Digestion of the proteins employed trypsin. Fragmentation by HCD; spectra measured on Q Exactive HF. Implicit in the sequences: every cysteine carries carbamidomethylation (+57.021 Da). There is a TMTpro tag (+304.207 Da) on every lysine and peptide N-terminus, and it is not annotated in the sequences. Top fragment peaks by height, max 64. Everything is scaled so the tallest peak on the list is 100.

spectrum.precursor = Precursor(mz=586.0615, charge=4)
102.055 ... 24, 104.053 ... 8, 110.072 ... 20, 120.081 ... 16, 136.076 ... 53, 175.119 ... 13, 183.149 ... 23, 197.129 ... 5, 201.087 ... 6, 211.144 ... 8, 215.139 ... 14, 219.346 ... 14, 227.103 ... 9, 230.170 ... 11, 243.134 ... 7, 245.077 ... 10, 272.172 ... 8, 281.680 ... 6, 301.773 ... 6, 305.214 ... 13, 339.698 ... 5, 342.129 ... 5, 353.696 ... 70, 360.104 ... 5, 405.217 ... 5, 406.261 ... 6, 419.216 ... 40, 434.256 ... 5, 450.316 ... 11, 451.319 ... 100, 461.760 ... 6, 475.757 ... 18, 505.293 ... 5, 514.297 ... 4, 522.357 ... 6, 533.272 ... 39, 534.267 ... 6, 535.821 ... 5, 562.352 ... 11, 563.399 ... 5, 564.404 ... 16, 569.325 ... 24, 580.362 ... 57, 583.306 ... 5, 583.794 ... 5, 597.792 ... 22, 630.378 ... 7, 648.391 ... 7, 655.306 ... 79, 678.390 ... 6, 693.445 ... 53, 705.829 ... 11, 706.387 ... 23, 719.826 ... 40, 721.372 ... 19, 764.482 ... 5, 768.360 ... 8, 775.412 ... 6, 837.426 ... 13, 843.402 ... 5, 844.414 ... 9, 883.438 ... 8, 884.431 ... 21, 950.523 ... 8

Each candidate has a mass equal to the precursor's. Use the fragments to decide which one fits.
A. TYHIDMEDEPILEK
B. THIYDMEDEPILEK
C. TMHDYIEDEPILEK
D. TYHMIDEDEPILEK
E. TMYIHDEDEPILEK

D, i.e. TYHMIDEDEPILEK. Matched b and y ion counts: 12 for A, 10 for B, 9 for C, 15 for D and 11 for E.

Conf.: confident, 99%
What each peak is:
451.319 → y1 +K
580.362 → y2 +E
693.445 → y3 +L
406.261 → b1 +T
569.325 → b2 +Y
706.387 → b3 +H
353.696 → b3^2
837.426 → b4 +M
419.216 → b4^2
475.757 → b5^2 +I
533.272 → b6^2 +D
597.792 → b7^2 +E
655.306 → b8^2 +D
719.826 → b9^2 +E
768.360 → b10^2 +P
562.352 → y2-H2O
281.680 → y2-H2O^2
678.390 → a3
183.149 → internal-PI-CO
211.144 → internal-PI
215.139 → internal-LE-CO
227.103 → internal-EP
243.134 → internal-LE
245.077 → internal-DE
342.129 → internal-DEP
360.104 → internal-DED
102.055 → imm E
104.053 → imm M
110.072 → imm H
136.076 → imm Y
305.214 → intact tag